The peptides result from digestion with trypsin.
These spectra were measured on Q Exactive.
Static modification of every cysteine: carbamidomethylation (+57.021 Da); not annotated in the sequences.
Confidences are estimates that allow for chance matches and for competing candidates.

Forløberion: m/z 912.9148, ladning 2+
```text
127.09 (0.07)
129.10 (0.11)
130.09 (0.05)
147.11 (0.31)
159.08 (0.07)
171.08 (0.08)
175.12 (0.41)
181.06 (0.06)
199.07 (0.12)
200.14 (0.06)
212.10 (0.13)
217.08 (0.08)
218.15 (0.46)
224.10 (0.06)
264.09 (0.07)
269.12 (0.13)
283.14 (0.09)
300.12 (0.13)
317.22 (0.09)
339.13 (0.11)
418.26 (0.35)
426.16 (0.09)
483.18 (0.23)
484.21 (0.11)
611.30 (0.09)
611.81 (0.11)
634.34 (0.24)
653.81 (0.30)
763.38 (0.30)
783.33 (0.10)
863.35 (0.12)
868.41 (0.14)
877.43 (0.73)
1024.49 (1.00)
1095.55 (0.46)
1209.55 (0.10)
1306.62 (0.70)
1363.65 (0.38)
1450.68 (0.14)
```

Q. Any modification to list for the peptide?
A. No reportable modification.

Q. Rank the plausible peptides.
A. ESTGSGPNAFNESETVAK - very high, 99%

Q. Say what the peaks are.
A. 129.10 is y1-H2O, 130.09 is y1-NH3, 147.11 is y1, 159.08 is internal TG, 199.07 is b2-H2O, 200.14 is y2-H2O, 212.10 is internal PN, 217.08 is b2, 218.15 is y2, 269.12 is internal GPN, 283.14 is internal PNA, 300.12 is b3-H2O, 317.22 is y3, 418.26 is y4, 634.34 is y6, 653.81 is y12^2, 763.38 is y7, 783.33 is b9-H2O, 877.43 is y8, 1024.49 is y9, 1306.62 is y12, 1363.65 is y13, 1450.68 is y14

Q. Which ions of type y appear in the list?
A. y1, y2, y3, y4, y6, y7, y8, y9, y12, y13 and y14.

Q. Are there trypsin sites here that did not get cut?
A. None.

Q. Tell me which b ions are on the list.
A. b2.